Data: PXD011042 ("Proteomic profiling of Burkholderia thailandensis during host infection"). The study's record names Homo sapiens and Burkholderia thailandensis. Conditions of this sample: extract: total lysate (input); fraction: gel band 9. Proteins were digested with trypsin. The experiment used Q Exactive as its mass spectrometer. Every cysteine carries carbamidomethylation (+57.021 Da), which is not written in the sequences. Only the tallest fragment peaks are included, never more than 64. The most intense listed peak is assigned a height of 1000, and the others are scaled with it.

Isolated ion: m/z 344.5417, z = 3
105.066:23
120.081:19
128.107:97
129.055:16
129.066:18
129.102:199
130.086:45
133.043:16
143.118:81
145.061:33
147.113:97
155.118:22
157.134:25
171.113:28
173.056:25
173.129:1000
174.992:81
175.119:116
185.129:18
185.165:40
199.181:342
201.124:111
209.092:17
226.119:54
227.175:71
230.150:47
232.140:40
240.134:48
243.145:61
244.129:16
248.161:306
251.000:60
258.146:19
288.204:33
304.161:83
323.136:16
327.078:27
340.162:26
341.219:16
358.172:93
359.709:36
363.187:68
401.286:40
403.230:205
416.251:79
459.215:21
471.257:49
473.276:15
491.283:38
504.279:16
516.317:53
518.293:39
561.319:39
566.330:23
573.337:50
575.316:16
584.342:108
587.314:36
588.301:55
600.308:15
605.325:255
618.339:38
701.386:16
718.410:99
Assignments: 173.129 (a2); 199.181 (internal IL-CO); 248.161 (y2); 605.325 (y5); 129.102 (y1-H2O); 201.124 (b2); 718.410 (y6); 147.113 (y1); 358.172 (internal NKD); 416.251 (y7++); 227.175 (internal IL); 363.187 (y3); 243.145 (internal NK); 588.301 (y5-NH3); 471.257 (internal INKD); 230.150 (y2-H2O); 130.086 (y1-NH3); 491.283 (y4); 587.314 (y5-H2O); 359.709 (y6++); 701.386 (y6-NH3); 244.129 (internal KD); 341.219 (internal LIN); 473.276 (y4-H2O)
Call: SILINKDTK
Match probability: 0.99
Next best: none close
Monoisotopic mass: 1030.6023 Da
Matched intensity: 64%
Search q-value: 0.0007
Protein: Succinate--CoA ligase [ADP-forming] subunit alpha (sucD, A0AAW9CY22)
Residues: 2-10
Precursor neutral mass: 1030.603 Da
Order not shown by the fragments: S1-I2